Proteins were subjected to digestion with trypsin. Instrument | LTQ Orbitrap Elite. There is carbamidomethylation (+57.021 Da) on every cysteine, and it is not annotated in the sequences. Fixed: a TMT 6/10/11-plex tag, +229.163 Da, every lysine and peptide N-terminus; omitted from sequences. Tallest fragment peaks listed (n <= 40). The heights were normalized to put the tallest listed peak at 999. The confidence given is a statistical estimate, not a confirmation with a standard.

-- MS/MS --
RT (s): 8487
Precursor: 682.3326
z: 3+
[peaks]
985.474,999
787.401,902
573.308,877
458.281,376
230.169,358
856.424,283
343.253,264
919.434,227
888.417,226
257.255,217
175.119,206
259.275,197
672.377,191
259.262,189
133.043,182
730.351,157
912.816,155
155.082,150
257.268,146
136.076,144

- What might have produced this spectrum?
  1. IN(deam)DVDCLPGTSTFGYR | 0.99

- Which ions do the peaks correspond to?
  133.04  Imm-C(cam)
136.08  Imm-Y
155.08  int PG
175.12  y(1)
230.17  tag ion
343.25  b(1)
458.28  b(2)
573.31  b(3)
672.38  b(4)
730.35  y(6)
787.40  b(5)
888.42  y(8)
985.47  y(9)